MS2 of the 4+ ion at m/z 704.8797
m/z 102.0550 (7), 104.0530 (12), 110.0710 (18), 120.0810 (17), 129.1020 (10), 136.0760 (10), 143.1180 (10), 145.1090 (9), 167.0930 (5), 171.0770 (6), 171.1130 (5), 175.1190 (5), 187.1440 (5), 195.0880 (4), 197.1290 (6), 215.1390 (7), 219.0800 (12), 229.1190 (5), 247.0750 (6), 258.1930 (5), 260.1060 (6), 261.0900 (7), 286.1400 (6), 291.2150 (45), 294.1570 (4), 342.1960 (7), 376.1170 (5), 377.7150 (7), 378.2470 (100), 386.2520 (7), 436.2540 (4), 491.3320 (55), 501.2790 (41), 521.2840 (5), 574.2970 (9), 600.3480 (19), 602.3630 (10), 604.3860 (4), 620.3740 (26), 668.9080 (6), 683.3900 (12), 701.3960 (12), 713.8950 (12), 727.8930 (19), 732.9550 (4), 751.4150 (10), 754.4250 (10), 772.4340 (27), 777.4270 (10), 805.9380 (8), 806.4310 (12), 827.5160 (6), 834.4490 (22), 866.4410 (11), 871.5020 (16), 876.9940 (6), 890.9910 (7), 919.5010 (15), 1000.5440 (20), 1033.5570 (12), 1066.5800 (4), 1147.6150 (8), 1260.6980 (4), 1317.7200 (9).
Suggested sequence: (itraq4)-LGADVTAVEFLGHVGGIGIDMEISK(itraq4) (0.99)
Molecular formula: C120[13C]6H206N30[15N]2O38S
Bonds covered: 23 of 24
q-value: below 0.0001
Source protein: Dihydrolipoyl dehydrogenase, mitochondrial (Dld, O08749)
Location: 235-259
Order taken from the database: G2-A3
Fragment matches:
m/z 102.0550 (7) immonium E, 104.0530 (12) immonium M, 110.0710 (18) immonium H, 120.0810 (17) immonium F, 129.1020 (10) ?, 136.0760 (10) ?, 143.1180 (10) int. AV-CO, 145.1090 (9) intact tag, 167.0930 (5) int. GH-CO, 171.0770 (6) ?, 171.1130 (5) int. AV, 175.1190 (5) ?, 187.1440 (5) ?, 195.0880 (4) int. GH, 197.1290 (6) ?, 215.1390 (7) ?, 219.0800 (12) int. DM-CO, 229.1190 (5) int. VE, 247.0750 (6) int. DM, 258.1930 (5) b1, 260.1060 (6) ?, 261.0900 (7) int. ME, 286.1400 (6) int. ADV, 291.2150 (45) y1, 294.1570 (4) int. GHV, 342.1960 (7) ?, 376.1170 (5) int. DME, 377.7150 (7) ?, 378.2470 (100) y2, 386.2520 (7) b3, 436.2540 (4) ?, 491.3320 (55) y3, 501.2790 (41) b4, 521.2840 (5) ?, 574.2970 (9) ?, 600.3480 (19) b5, 602.3630 (10) y4-H2O, 604.3860 (4) ?, 620.3740 (26) y4, 668.9080 (6) ?, 683.3900 (12) b6-H2O, 701.3960 (12) b6, 713.8950 (12) ?, 727.8930 (19) b13++, 732.9550 (4) ?, 751.4150 (10) y5, 754.4250 (10) b7-H2O, 772.4340 (27) b7, 777.4270 (10) b14++, 805.9380 (8) b15++, 806.4310 (12) ?, 827.5160 (6) ?, 834.4490 (22) b16++, 866.4410 (11) y6, 871.5020 (16) b8, 876.9940 (6) ?, 890.9910 (7) b17++, 919.5010 (15) b18++, 1000.5440 (20) b9, 1033.5570 (12) b20++, 1066.5800 (4) ?, 1147.6150 (8) b10, 1260.6980 (4) b11, 1317.7200 (9) b12.

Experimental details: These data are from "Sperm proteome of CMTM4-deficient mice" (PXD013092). Sample origin: Mus musculus. Sample conditions: material: sperm; itraq mix: Cmtm4 knockout and wild type. Proteins were cut into peptides with trypsin. Instrument used: Q Exactive.